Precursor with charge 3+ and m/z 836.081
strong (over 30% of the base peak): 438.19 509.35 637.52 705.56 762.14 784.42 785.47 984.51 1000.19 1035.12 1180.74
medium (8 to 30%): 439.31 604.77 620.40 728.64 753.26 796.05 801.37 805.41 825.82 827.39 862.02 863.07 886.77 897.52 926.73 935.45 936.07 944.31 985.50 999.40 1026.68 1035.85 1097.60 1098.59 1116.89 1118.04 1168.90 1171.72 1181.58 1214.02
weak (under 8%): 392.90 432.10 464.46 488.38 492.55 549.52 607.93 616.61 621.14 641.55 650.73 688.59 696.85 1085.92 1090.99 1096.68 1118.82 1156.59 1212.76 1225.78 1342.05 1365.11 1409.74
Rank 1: AVTGYKDPYTGQQISLFQAM(diox)QK, probability 0.90
Modified residues: dioxidation on M20
Chemical formula: C111H172N28O36S
Theoretical neutral mass: 2505.2210 Da
Share of listed intensity explained: 61%
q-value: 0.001
Protein: Plectin (PLEC, Q15149)
Location: 2910-2931
Organism: Homo sapiens
Measured neutral mass: 2505.221 Da
Residues whose order the peaks leave open: A1-V2, T3-K6, P8-T10, G11-Q12
Assigned peaks: 392.90 y6^2+; 438.19 y3; 439.31 y3 13C; 509.35 y4; 620.40 b6; 637.52 y5; 641.55 b12^2+; 705.56 b13^2+; 762.14 b14^2+; 784.42 y6; 805.41 b15^2+; 862.02 b16^2+; 886.77 y15^2+; 897.52 y7; 926.73 b17-18^2+; 944.31 y16^2+; 984.51 y8; 985.50 y8 13C; 1035.12 b19^2+; 1096.68 b10; 1097.60 y9; 1098.59 y9 13C; 1116.89 b20^2+; 1168.90 y20^2+; 1171.72 b21-18^2+; 1180.74 b21^2+; 1225.78 y10; 1409.74 b13

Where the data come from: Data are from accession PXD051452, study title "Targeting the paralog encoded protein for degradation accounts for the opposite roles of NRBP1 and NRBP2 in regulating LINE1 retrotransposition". The sample was prepared from Homo sapiens. The sample: strain: MCF-7; material: cells; extract: immunoprecipitate, in-gel trypsin digest. Peptides were produced with trypsin as the protease. Fragment tolerance: 0.5 m/z.